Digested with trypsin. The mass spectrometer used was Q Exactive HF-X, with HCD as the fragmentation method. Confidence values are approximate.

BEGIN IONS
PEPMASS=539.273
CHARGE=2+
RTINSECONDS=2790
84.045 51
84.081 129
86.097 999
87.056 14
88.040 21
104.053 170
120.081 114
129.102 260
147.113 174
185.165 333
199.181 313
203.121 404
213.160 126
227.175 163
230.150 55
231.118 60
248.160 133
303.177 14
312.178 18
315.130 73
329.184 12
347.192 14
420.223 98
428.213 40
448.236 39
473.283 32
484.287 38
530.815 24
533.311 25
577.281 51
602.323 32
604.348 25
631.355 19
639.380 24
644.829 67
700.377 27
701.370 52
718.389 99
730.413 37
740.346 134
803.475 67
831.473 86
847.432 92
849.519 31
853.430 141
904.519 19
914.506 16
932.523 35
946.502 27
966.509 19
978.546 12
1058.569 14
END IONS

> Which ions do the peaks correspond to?
imm Q-NH3 84.045; imm K-NH3 84.081; imm L/I 86.097; imm D 88.040; imm M 104.053; y1-H2O 129.102; y1 147.113; a2 203.121; b2 231.118; int DQA 315.130; y3 420.223; int DQAI 428.213; y4 533.311; y5 604.348; y7 847.432; y8 946.502

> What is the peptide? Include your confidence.
MVDQAIWSK (0.99)